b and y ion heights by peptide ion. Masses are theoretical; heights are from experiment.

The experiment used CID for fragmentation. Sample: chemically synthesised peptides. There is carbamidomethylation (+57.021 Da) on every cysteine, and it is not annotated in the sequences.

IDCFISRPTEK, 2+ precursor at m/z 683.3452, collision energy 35
-----
    229.118 : 103 [b2]
    276.155 : 179 [y2]
    315.682 : 6 [y5^2+]
    359.198 : 32 [y6^2+]
    377.203 : 62 [y3]
    389.149 : 575 [b3]
    415.740 : 11 [y7^2+]
    446.721 : 59 [b7^2+]
    474.256 : 920 [y4]
    489.274 : 98 [y8^2+]
    495.247 : 21 [b8^2+]
    536.217 : 514 [b4]
    569.290 : 9999 [y9^2+]
    610.292 : 157 [b10^2+]
    626.803 : 1999 [y10^2+]
    630.357 : 893 [y5]
    649.301 : 276 [b5]
    717.389 : 2776 [y6]
    736.333 : 35 [b6]
    830.473 : 1991 [y7]
    892.435 : 1720 [b7]
    977.541 : 1178 [y8]
    989.487 : 55 [b8]
    1090.535 : 315 [b9]
    1137.572 : 320 [y9]
    1219.578 : 879 [b10]
    1252.599 : 149 [y10]
-----

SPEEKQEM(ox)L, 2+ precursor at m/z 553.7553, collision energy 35
-----
    185.092 : 1329 [b2]
    279.137 : 2323 [y2]
    286.140 : 127 [b5^2+]
    314.135 : 1658 [b3]
    350.169 : 52 [b6^2+]
    397.192 : 171 [y6^2+]
    408.180 : 580 [y3]
    414.690 : 882 [b7^2+]
    443.177 : 2571 [b4]
    461.713 : 653 [y7^2+]
    488.208 : 9999 [b8^2+]
    510.239 : 6752 [y8^2+]
    536.238 : 3064 [y4]
    571.272 : 917 [b5]
    664.333 : 3503 [y5]
    699.331 : 1305 [b6]
    793.376 : 4213 [y6]
    828.373 : 3698 [b7]
    922.419 : 3608 [y7]
    975.409 : 662 [b8]
    1019.471 : 51 [y8]
-----

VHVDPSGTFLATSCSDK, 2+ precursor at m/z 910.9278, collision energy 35
-----
    336.203 : 1130 [b3]
    349.172 : 188 [y3]
    451.230 : 4450 [b4]
    509.202 : 355 [y4]
    562.790 : 51 [b11^2+]
    593.774 : 67 [y11^2+]
    596.234 : 949 [y5]
    613.314 : 209 [b12^2+]
    635.315 : 195 [b6]
    637.290 : 56 [y12^2+]
    685.816 : 857 [y13^2+]
    692.336 : 78 [b7]
    697.282 : 1610 [y6]
    743.330 : 79 [y14^2+]
    768.319 : 950 [y7]
    793.384 : 670 [b8]
    861.394 : 1341 [y16^2+]
    881.403 : 981 [y8]
    940.452 : 641 [b9]
    1028.472 : 1250 [y9]
    1053.536 : 1119 [b10]
    1124.573 : 1301 [b11]
    1129.519 : 734 [y10]
    1186.541 : 235 [y11]
    1225.621 : 427 [b12]
    1273.573 : 376 [y12]
    1312.653 : 295 [b13]
    1370.626 : 9999 [y13]
    1472.684 : 176 [b14]
    1485.653 : 4567 [y14]
    1559.716 : 127 [b15]
    1584.721 : 2780 [y15]
-----

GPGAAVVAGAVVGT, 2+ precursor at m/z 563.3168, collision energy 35
-----
    177.087 : 498 [y2]
    212.103 : 56 [b3]
    276.155 : 764 [y3]
    283.140 : 448 [b4]
    354.177 : 482 [b5]
    375.224 : 1357 [y4]
    446.261 : 1506 [y5]
    453.246 : 3203 [b6]
    503.282 : 9999 [y6]
    552.314 : 4580 [b7]
    574.320 : 1727 [y7]
    623.351 : 1957 [b8]
    673.388 : 1726 [y8]
    680.373 : 492 [b9]
    751.410 : 3000 [b10]
    772.456 : 193 [y9]
    843.493 : 793 [y10]
    850.478 : 4541 [b11]
    914.531 : 743 [y11]
    949.547 : 3471 [b12]
    971.552 : 21 [y12]
    1006.568 : 1229 [b13]
    1068.605 : 39 [y13]
-----

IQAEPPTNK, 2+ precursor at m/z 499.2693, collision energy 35
-----
    147.113 : 14 [y1]
    230.132 : 2 [y4^2+]
    242.150 : 4087 [b2]
    261.156 : 78 [y2]
    278.658 : 137 [y5^2+]
    313.187 : 1198 [b3]
    343.179 : 9 [y6^2+]
    362.203 : 52 [y3]
    378.698 : 8 [y7^2+]
    442.230 : 3474 [b4]
    442.727 : 3474 [y8^2+]
    459.256 : 160 [y4]
    539.282 : 207 [b5]
    556.309 : 5937 [y5]
    636.335 : 27 [b6]
    685.352 : 1343 [y6]
    737.383 : 95 [b7]
    756.389 : 9999 [y7]
    851.426 : 87 [b8]
    884.447 : 100 [y8]
-----

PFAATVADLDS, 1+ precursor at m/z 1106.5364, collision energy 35
-----
    316.166 : 236 [b3]
    387.203 : 747 [b4]
    449.188 : 26 [y4]
    488.250 : 572 [b5]
    520.225 : 65 [y5]
    587.319 : 1592 [b6]
    619.293 : 181 [y6]
    658.356 : 995 [b7]
    720.341 : 479 [y7]
    773.383 : 4370 [b8]
    791.378 : 262 [y8]
    862.415 : 173 [y9]
    886.467 : 4255 [b9]
    1001.494 : 9999 [b10]
    1009.484 : 71 [y10]
-----

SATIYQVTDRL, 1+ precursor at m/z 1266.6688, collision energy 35
-----
    373.208 : 226 [b4]
    403.230 : 352 [y3]
    504.278 : 469 [y4]
    536.271 : 79 [b5]
    603.346 : 831 [y5]
    664.330 : 515 [b6]
    731.405 : 298 [y6]
    763.398 : 1080 [b7]
    864.446 : 360 [b8]
    894.468 : 890 [y7]
    979.473 : 420 [b9]
    1007.552 : 1223 [y8]
    1108.600 : 500 [y9]
    1135.574 : 9999 [b10]
    1179.637 : 153 [y10]
-----

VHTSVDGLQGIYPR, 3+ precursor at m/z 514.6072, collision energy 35
-----
    175.119 : 586 [y1]
    213.111 : 202 [b4^2+]
    218.121 : 213 [y3^2+]
    237.135 : 216 [b2]
    272.172 : 2422 [y2]
    274.663 : 253 [y4^2+]
    303.174 : 592 [y5^2+]
    320.158 : 71 [b6^2+]
    338.182 : 182 [b3]
    348.669 : 70 [b7^2+]
    367.203 : 4304 [y6^2+]
    405.211 : 5507 [b8^2+]
    423.745 : 538 [y7^2+]
    425.214 : 941 [b4]
    435.235 : 7890 [y3]
    452.256 : 846 [y8^2+]
    469.241 : 5307 [b9^2+]
    497.751 : 7084 [b10^2+]
    524.283 : 355 [b5]
    548.319 : 2164 [y4]
    554.293 : 9999 [b11^2+]
    559.304 : 111 [y10^2+]
    602.820 : 288 [y11^2+]
    605.341 : 9071 [y5]
    635.825 : 2031 [b12^2+]
    639.310 : 829 [b6]
    653.344 : 483 [y12^2+]
    684.351 : 520 [b13^2+]
    696.331 : 954 [b7]
    721.873 : 355 [y13^2+]
    733.399 : 1930 [y6]
    809.415 : 2236 [b8]
    846.483 : 76 [y7]
    903.505 : 24 [y8]
    937.474 : 230 [b9]
    994.495 : 428 [b10]
    1018.532 : 11 [y9]
    1117.600 : 22 [y10]
    1270.643 : 43 [b12]
-----

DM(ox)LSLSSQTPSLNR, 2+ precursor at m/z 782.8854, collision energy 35
-----
    263.070 : 459 [b2]
    289.162 : 488 [y2]
    376.154 : 846 [b3]
    402.246 : 269 [y3]
    408.222 : 7 [y7^2+]
    463.186 : 793 [b4]
    489.278 : 509 [y4]
    495.254 : 61 [y9^2+]
    551.796 : 69 [y10^2+]
    576.270 : 748 [b5]
    586.331 : 9999 [y5]
    595.312 : 100 [y11^2+]
    651.854 : 709 [y12^2+]
    663.302 : 1074 [b6]
    687.378 : 4963 [y6]
    725.372 : 1013 [y13^2+]
    815.437 : 1459 [y7]
    878.392 : 1667 [b8]
    902.469 : 2956 [y8]
    979.440 : 4819 [b9]
    989.501 : 4843 [y9]
    1076.493 : 153 [b10]
    1102.585 : 1501 [y10]
    1163.525 : 182 [b11]
    1189.617 : 1476 [y11]
    1276.609 : 583 [b12]
    1302.701 : 519 [y12]
    1390.652 : 443 [b13]
-----

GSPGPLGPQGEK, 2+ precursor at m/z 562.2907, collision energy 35
-----
    242.114 : 321 [b3]
    276.155 : 149 [y2]
    299.135 : 2751 [b4]
    308.158 : 9 [y6^2+]
    333.177 : 2324 [y3]
    364.701 : 20 [y7^2+]
    396.188 : 105 [b5]
    413.227 : 4087 [y8^2+]
    441.738 : 703 [y9^2+]
    461.235 : 168 [y4]
    509.272 : 3664 [b6]
    533.780 : 1213 [y11^2+]
    558.288 : 53 [y5]
    566.293 : 35 [b7]
    615.310 : 9052 [y6]
    663.346 : 43 [b8]
    728.394 : 541 [y7]
    791.405 : 1525 [b9]
    825.446 : 9999 [y8]
    848.426 : 262 [b10]
    882.468 : 4980 [y9]
    977.469 : 1590 [b11]
    979.521 : 3530 [y10]
-----

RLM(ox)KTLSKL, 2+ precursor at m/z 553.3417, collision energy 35
-----
    260.197 : 541 [y2]
    270.192 : 51 [b2]
    345.231 : 146 [y6^2+]
    347.229 : 441 [y3]
    380.231 : 246 [b6^2+]
    417.228 : 68 [b3]
    460.313 : 426 [y4]
    487.794 : 9999 [b8^2+]
    561.361 : 114 [y5]
    646.370 : 180 [b5]
    759.455 : 452 [b6]
    846.487 : 436 [b7]
    949.575 : 58 [y8]
    974.582 : 159 [b8]
-----

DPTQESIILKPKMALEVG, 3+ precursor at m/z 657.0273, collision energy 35
-----
    213.087 : 199 [b2]
    304.150 : 54 [y3]
    314.135 : 317 [b3]
    374.207 : 44 [y7^2+]
    417.234 : 53 [y4]
    422.733 : 73 [y8^2+]
    442.193 : 530 [b4]
    486.781 : 134 [y9^2+]
    488.271 : 96 [y5]
    543.323 : 297 [y10^2+]
    563.311 : 778 [b10^2+]
    571.236 : 514 [b5]
    599.865 : 1701 [y11^2+]
    611.838 : 507 [b11^2+]
    619.312 : 1887 [y6]
    656.407 : 8 [y12^2+]
    658.268 : 29 [b6]
    675.885 : 99 [b12^2+]
    699.923 : 421 [y13^2+]
    741.405 : 342 [b13^2+]
    747.407 : 126 [y7]
    764.444 : 2391 [y14^2+]
    771.352 : 1015 [b7]
    828.474 : 2417 [y15^2+]
    833.466 : 684 [b15^2+]
    844.460 : 754 [y8]
    878.997 : 2401 [y16^2+]
    884.436 : 1660 [b8]
    897.987 : 9999 [b16^2+]
    927.524 : 108 [y17^2+]
    947.521 : 290 [b17^2+]
    972.555 : 104 [y9]
    997.520 : 1546 [b9]
    1085.639 : 83 [y10]
    1125.615 : 440 [b10]
    1198.723 : 18 [y11]
    1222.668 : 7 [b11]
    1311.807 : 3 [y12]
    1350.763 : 6 [b12]
    1398.839 : 5 [y13]
    1481.803 : 10 [b13]
    1527.881 : 2 [y14]
    1552.840 : 2 [b14]
-----

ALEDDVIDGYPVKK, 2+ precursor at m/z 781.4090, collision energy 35
-----
    275.208 : 535 [y2]
    314.171 : 262 [b3]
    374.276 : 125 [y3]
    429.198 : 632 [b4]
    460.266 : 95 [y8^2+]
    471.329 : 4853 [y4]
    509.800 : 211 [y9^2+]
    544.225 : 1113 [b5]
    567.314 : 470 [y10^2+]
    624.827 : 2795 [y11^2+]
    634.392 : 728 [y5]
    643.293 : 2575 [b6]
    689.348 : 4570 [y12^2+]
    691.414 : 9999 [y6]
    745.891 : 1770 [y13^2+]
    756.377 : 1203 [b7]
    806.441 : 5170 [y7]
    871.404 : 3264 [b8]
    919.525 : 6489 [y8]
    928.426 : 241 [b9]
    1018.593 : 2798 [y9]
    1091.489 : 2311 [b10]
    1133.620 : 2230 [y10]
    1188.542 : 83 [b11]
    1248.647 : 1429 [y11]
    1287.610 : 538 [b12]
    1377.690 : 983 [y12]
    1415.705 : 319 [b13]
-----